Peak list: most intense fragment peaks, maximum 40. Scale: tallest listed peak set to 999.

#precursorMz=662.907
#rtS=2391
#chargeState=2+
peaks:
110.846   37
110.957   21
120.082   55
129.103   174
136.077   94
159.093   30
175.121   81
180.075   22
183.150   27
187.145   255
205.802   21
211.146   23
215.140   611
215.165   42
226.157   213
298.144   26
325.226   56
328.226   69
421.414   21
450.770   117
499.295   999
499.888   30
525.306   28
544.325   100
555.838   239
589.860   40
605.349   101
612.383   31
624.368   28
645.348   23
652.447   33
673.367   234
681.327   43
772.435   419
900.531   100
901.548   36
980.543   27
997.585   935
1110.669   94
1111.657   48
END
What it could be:
1. TLLPKVEAVAQR (99%)
Mods: none
Molecular formula: C59H105N17O17
Bond coverage: 8 of 11
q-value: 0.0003
From protein: Uncharacterized protein (C3Y92_06070, A0A4P6HLM1)
Protein positions: 141-152
Observed mass: 1323.799 Da
Identified fragments: y(1) 175.12, LP-CO internal 183.15, a(2) 187.15, LP internal 211.15, b(2) 215.14, PK internal 226.16, PKV internal 325.23, b(3) 328.23, y(8)^2 450.77, y(9)^2 499.30, PKVEA internal 525.31, y(5) 544.33, y(10)^2 555.84, y(11)^2 612.38, b(6) 652.45, y(6) 673.37, y(7) 772.44, y(8) 900.53, y(9) 997.59, y(10) 1110.67

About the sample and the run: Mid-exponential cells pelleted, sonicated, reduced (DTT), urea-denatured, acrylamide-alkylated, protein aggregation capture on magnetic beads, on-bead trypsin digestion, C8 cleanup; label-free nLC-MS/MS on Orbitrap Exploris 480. Enzyme used for proteolysis: trypsin. The fragmentation method was HCD, and the measurements were made on Orbitrap Exploris 480.